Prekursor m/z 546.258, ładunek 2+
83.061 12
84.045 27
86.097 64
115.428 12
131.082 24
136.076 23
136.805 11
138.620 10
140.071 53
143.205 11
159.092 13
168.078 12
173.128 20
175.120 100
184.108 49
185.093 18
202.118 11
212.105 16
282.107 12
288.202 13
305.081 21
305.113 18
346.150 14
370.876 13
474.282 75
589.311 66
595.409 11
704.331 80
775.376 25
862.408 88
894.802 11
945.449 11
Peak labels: 84.045 (Q-NH3 immonium), 86.097 (L/I immonium), 159.092 (W immonium), 175.120 (y1), 202.118 (a2), 212.105 (b2-H2O), 288.202 (y2), 474.282 (y3), 589.311 (y4), 704.331 (y5), 775.376 (y6), 862.408 (y7), 945.449 (y8-H2O)
ID: QTSADDWLR
Estimated confidence: 99%
Runners-up: none found
PTMs: none
Monoisotopic mass: 1090.5043 Da
Explained intensity: 62%
Backbone bonds with an ion: 7 of 8
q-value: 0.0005
Species: Sordaria macrospora
Observed mass: 1090.501 Da

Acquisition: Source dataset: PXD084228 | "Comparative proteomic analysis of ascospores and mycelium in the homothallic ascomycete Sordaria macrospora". Organism of origin: Sordaria macrospora. Experimental condition: genotype: wild type; medium: SWG medium. For digestion, trypsin was used. Fragmentation was carried out by HCD, with Q Exactive HF as the instrument.